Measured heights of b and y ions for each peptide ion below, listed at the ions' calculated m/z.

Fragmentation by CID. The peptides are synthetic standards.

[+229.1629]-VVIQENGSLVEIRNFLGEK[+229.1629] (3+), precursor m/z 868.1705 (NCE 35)
329.239 23 b1+
376.276 25 y1+
428.307 23 b2+
505.318 5 y2+
541.391 19 b3+
546.822 2 y7++
562.340 22 y3+
603.364 74 y8++
667.885 8 y9++
669.450 21 b4+
675.424 14 y4+
717.419 5 y10++
773.961 5 y11++
798.492 21 b5+
817.477 11 y12++
822.492 15 y5+
833.988 17 b13++
845.988 19 y13++
891.010 7 b14++
903.010 40 y14++
912.535 8 b6+
936.535 20 y6+
964.544 7 b15++
967.531 27 y15++
969.557 6 b7+
1021.086 7 b16++
1031.560 44 y16++
1049.597 9 b17++
1056.589 9 b8+
1088.102 68 y17++
1092.636 5 y7+
1114.118 19 b18++
1137.636 100 y18++
1169.673 8 b9+
1205.720 9 y8+
1268.741 11 b10+
1334.763 5 y9+
1397.784 17 b11+
1433.831 2 y10+
1510.868 2 b12+
1546.915 1 y11+
1690.969 2 y13+
1805.012 1 y14+

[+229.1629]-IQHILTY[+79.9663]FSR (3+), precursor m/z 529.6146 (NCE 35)
262.151 2 y2+
304.690 92 b3++
343.254 4 b1+
361.232 76 b4++
377.152 4 y5++
409.219 4 y3+
417.774 40 b5++
433.694 12 y6++
468.297 5 b6++
471.313 35 b2+
490.236 9 y7++
558.766 2 y8++
589.812 6 b7++
608.372 94 b3+
652.249 13 y4+
663.346 2 b8++
706.862 2 b9++
721.456 10 b4+
753.297 65 y5+
834.540 2 b5+
866.381 100 y6+
979.465 7 y7+

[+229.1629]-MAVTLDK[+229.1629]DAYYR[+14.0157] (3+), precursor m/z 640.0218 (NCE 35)
189.135 3 y1+
352.198 2 y2+
361.211 9 b1+
432.248 10 b2+
515.261 3 y3+
529.795 63 y6++
531.316 12 b3+
586.298 59 y4+
587.309 28 y7++
609.370 15 b7++
632.364 6 b4+
666.883 100 b8++
694.375 11 y9++
701.325 5 y5+
702.402 27 b9++
743.909 11 y10++
745.448 6 b5+
779.427 27 y11++
783.934 49 b10++
860.475 41 b6+
865.465 33 b11++
1058.583 2 y6+

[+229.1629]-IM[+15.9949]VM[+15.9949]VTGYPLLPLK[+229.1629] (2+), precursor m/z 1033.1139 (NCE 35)
343.254 5 b1+
376.276 19 y1+
489.360 3 y2+
490.290 5 b2+
586.413 100 y3+
589.358 6 b3+
699.497 15 y4+
736.393 5 b4+
812.581 2 y5+
835.462 6 b5+
909.633 69 y6+
936.510 9 b6+
993.531 12 b7+
1072.697 8 y7+
1129.718 20 y8+
1156.594 35 b8+
1230.766 18 y9+
1329.834 7 y10+
1366.731 7 b10+
1476.870 4 y11+
1479.815 28 b11+
1575.938 3 y12+
1576.868 3 b12+
1689.952 4 b13+
1722.974 2 y13+

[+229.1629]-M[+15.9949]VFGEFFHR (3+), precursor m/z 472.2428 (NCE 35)
156.593 5 y2++
175.119 37 y1+
230.127 39 y3++
303.661 65 y4++
312.178 70 y2+
368.182 18 y5++
377.206 43 b1+
396.693 52 y6++
459.246 97 y3+
476.274 70 b2+
519.761 3 y8++
606.315 100 y4+
620.805 23 b8++
623.342 49 b3+
680.364 35 b4+
735.357 15 y5+
792.379 64 y6+
809.406 54 b5+
939.447 5 y7+
956.475 11 b6+
1103.543 5 b7+

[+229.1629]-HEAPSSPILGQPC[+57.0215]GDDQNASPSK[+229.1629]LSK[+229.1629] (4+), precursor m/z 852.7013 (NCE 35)
248.639 2 b2++
332.684 1 b4++
376.276 9 y1+
402.260 2 y7+++
419.716 1 b6++
463.308 1 y2+
467.328 2 y4++
468.243 1 b7++
496.272 2 b2+
510.845 4 y5++
524.785 12 b8++
559.371 6 y6++
567.309 8 b3+
576.392 2 y3+
581.327 9 b9++
602.332 1 y13+++
602.887 4 y7++
609.838 4 b10++
638.405 2 y8++
664.362 2 b4+
673.867 34 b11++
688.026 53 y15+++
695.427 4 y9++
722.393 3 b12++
730.712 6 y16+++
749.719 10 y17+++
751.394 1 b5+
759.456 4 y10++
787.414 14 y18+++
802.409 5 b13++
816.970 61 y11++
830.919 51 b14++
838.426 16 b6+
857.460 1 y20+++
874.483 2 y12++
886.470 2 y21+++
888.433 3 b15++
902.994 7 y13++
915.481 2 y22+++
933.650 1 y4+
944.804 2 b23+++
945.946 2 b16++
947.832 3 y23+++
971.511 1 y24+++
983.009 4 y14++
1009.976 4 b17++
1011.510 4 b25+++
1014.525 5 y25+++
1020.682 1 y5+
1031.536 100 y15++
1048.562 6 b8+
1066.997 2 b18++
1095.565 3 y16++
1102.516 3 b19++
1124.076 18 y17++
1146.032 2 b20++
1161.646 4 b9+
1180.618 5 y18++
1218.668 2 b10+
1237.160 1 y19++
1285.686 2 y20++
1329.202 1 y21++
1346.727 12 b11+
1456.763 1 y24++

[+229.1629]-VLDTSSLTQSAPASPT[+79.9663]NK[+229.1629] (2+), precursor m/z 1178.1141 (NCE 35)
329.239 1 b1+
376.276 12 y1+
442.323 9 b2+
490.319 40 y2+
557.350 57 b3+
655.321 1 y10++
658.397 9 b4+
671.333 16 y3+
745.429 15 b5+
762.387 1 y12++
768.385 14 y4+
805.903 2 y13++
832.461 19 b6+
849.419 1 y14++
855.417 10 y5+
926.455 33 y6+
945.545 35 b7+
957.456 2 y16++
1013.998 1 y17++
1023.507 68 y7+
1046.593 32 b8+
1094.544 16 y8+
1181.577 1 y9+
1261.684 41 b10+
1309.635 1 y10+
1332.721 100 b11+
1410.683 10 y11+
1429.774 3 b12+
1500.811 27 b13+
1523.767 2 y12+
1587.843 44 b14+
1610.799 4 y13+
1684.896 6 b15+
1697.831 3 y14+
1798.879 14 y15+
1865.910 2 b16+
1913.906 3 y16+
1979.952 4 b17+

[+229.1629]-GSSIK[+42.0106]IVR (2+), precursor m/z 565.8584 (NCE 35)
175.119 25 y1+
274.187 5 y2+
287.192 9 b1+
372.726 46 b5++
374.224 12 b2+
379.250 2 y6++
387.271 6 y3+
429.268 11 b6++
461.256 16 b3+
478.803 2 b7++
557.377 34 y4+
574.340 26 b4+
670.461 9 y5+
744.445 100 b5+
757.493 14 y6+
844.525 14 y7+
857.529 79 b6+
956.598 54 b7+

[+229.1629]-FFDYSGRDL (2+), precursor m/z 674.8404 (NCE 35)
377.239 7 b1+
524.307 5 b2+
547.283 3 y5+
551.780 15 b7++
609.293 48 b8++
639.334 100 b3+
710.347 82 y6+
802.397 8 b4+
825.374 5 y7+
889.429 8 b5+
946.451 4 b6+
972.442 11 y8+

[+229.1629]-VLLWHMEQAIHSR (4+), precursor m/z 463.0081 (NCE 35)
175.119 2 y1+
200.109 11 y3++
256.651 3 y4++
262.151 13 y2+
292.169 1 y5++
324.496 1 y8+++
329.239 2 b1+
356.198 4 y6++
399.210 70 y3+
420.720 5 y7++
432.208 9 y10+++
439.776 26 b5++
442.323 12 b2+
486.240 37 y8++
505.296 8 b6++
512.294 11 y4+
529.960 5 b11+++
554.769 26 y9++
555.407 50 b3+
569.818 13 b7++
583.331 6 y5+
633.847 45 b8++
647.809 4 y10++
669.366 100 b9++
711.390 6 y6+
725.908 10 b10++
741.486 16 b4+
840.432 3 y7+
878.545 1 b5+
971.473 1 y8+

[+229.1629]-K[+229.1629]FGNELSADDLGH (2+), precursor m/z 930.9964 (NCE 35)
326.182 3 y3+
441.209 5 y4+
556.236 3 y5+
574.347 4 b6++
587.428 7 b1+
617.863 4 b7++
627.273 2 y6+
653.382 3 b8++
710.895 31 b9++
714.305 6 y7+
734.497 3 b2+
768.409 100 b10++
791.518 1 b3+
824.951 28 b11++
827.389 5 y8+
853.462 48 b12++
905.561 4 b4+
1034.604 10 b5+
1127.496 2 y11+
1147.688 10 b6+
1234.720 5 b7+
1274.565 4 y12+
1305.757 4 b8+
1420.784 13 b9+
1535.811 12 b10+
1648.895 8 b11+
1705.916 11 b12+

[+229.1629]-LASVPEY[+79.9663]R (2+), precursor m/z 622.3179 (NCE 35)
175.119 2 y1+
343.254 33 b1+
414.291 31 b2+
415.676 5 y6++
418.149 44 y2+
501.323 42 b3+
547.191 3 y3+
600.392 96 b4+
644.244 100 y4+
697.445 2 b5+
743.312 23 y5+
826.487 39 b6+
830.344 39 y6+
901.382 47 y7+
1069.517 12 b7+

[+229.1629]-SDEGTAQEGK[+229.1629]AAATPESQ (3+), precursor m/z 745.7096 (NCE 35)
234.108 1 y2+
460.204 21 y4+
561.251 22 y5+
632.289 5 y6+
703.326 4 y7+
719.341 2 b5+
723.375 2 y12++
731.383 5 b10++
766.901 13 b11++
774.363 1 y8+
802.420 19 b12++
837.939 45 b13++
888.462 100 b14++
1001.510 6 b16++
1045.026 4 b17++

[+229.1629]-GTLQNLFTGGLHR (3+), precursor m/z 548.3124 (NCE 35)
175.119 4 y1+
270.156 4 y5++
312.178 10 y2+
320.680 14 y6++
388.239 8 b2+
394.214 21 y7++
425.262 4 y3+
450.756 4 y8++
482.283 15 y4+
501.323 33 b3+
507.778 4 y9++
628.349 2 y11++
629.382 32 b4+
640.353 100 y6+
734.909 22 b12++
743.425 87 b5+
787.421 87 y7+
856.509 41 b6+
900.505 5 y8+
1003.577 7 b7+
1014.548 4 y9+
1104.625 1 b8+